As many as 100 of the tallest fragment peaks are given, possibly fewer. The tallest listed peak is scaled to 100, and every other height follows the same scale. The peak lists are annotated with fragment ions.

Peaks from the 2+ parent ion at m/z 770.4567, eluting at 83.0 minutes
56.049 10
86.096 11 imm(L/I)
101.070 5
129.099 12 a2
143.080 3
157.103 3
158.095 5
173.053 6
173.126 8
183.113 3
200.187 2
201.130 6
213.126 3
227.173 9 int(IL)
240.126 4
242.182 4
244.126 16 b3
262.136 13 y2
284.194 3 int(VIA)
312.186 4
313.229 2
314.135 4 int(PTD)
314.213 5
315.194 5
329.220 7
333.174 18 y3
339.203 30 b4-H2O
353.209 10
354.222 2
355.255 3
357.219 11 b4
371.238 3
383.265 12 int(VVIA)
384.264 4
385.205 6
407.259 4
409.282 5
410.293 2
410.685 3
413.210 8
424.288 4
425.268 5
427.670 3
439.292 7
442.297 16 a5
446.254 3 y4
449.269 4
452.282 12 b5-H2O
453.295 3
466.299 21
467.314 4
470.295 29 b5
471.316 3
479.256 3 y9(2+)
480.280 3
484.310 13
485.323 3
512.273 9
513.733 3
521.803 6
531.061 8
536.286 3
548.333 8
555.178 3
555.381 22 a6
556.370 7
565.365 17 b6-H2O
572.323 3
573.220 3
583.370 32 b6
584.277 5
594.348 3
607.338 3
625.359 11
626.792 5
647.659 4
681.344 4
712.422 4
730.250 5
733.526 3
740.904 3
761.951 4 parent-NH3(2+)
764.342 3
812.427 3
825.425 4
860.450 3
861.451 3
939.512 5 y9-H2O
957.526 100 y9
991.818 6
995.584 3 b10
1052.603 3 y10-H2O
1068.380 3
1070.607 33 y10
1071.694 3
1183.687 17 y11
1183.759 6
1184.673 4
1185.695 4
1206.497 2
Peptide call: GVSILLPTDVVIADK
Confidence in the match: 0.99
Chemical formula: C70H122N16O22 | Monoisotopic mass: 1538.8920 Da | Bond coverage: 8 of 14 | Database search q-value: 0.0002 | Source protein: Phosphoglycerate kinase (L484_003013, W9QWX1) | Position in protein: 262-276 | Measured neutral mass: 1538.899 Da | Residues whose order the peaks leave open: G1-S3, P7-V10, D14-K15

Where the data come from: The sample is from Morus alba. Conditions of this sample: material: suspension culture cells; extract: total protein, phenol extraction, tryptic digest; time: 72 h. Digestion was done with trypsin. Acquisition details: instrument 6550 iFunnel Q-TOF LC/MS, fragmentation CID.